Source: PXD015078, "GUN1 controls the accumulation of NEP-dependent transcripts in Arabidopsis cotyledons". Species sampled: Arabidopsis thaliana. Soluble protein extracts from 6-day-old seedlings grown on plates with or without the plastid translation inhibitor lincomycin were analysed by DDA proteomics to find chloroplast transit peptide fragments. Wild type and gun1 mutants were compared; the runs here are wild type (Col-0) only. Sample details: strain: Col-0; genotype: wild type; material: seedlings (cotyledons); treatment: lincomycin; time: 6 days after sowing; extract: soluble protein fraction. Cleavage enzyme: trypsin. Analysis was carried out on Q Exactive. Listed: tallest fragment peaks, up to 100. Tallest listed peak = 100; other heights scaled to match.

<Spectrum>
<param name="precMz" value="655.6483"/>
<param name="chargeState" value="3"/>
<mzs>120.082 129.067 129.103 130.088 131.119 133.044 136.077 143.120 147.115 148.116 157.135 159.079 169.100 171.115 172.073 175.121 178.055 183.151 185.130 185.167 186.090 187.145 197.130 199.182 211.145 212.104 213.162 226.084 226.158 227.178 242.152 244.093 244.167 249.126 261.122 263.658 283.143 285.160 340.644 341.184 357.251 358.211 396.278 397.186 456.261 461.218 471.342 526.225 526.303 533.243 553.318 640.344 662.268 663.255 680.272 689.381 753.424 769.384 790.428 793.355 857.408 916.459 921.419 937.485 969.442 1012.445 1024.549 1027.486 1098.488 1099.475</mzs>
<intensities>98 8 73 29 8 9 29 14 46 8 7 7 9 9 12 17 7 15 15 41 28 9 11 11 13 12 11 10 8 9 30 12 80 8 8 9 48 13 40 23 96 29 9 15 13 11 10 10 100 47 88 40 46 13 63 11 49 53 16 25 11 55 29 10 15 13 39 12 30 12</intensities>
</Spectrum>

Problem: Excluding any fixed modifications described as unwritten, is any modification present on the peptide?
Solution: Yes, it has oxidation on M6.

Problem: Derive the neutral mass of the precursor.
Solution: Using (m/z − 1.00728) × 3, the mass is 1963.923 Da.

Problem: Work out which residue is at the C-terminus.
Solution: It is lysine (K).

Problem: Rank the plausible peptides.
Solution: TPNGYM[Oxidation]LQQFENPANPK
Confidence: very strong
Other contenders: n/a

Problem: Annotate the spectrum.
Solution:
ion	m/z
y5	526.303
imm(F)	120.082
y2	244.167
y1-H2O	129.103
b6	680.272
y8	916.459
y7	769.384
internal-NPA	283.143
b5	533.243
b6-H2O	662.268
y1	147.115
y6	640.344
internal-LQ	242.152
b8	921.419
y1-NH3	130.088
imm(Y)	136.077
y3	358.211
internal-AN	186.090
b7	793.355
y3-NH3	341.184
internal-NPAN	397.186
a3	285.160
b6-NH3	663.255
internal-PN	212.104
internal-EN	244.093
y9-NH3	1027.486
internal-NG	172.073
internal-EN-H2O	226.084
internal-PA	169.100
a2	171.115
y5++	263.658
y2-H2O	226.158

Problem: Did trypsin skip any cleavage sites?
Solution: Zero missed sites.

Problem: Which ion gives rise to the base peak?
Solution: The ion y5 accounts for m/z 526.303: the last 5 residues (PANPK), charge 1+.

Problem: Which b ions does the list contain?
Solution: b5, b6, b7 and b8.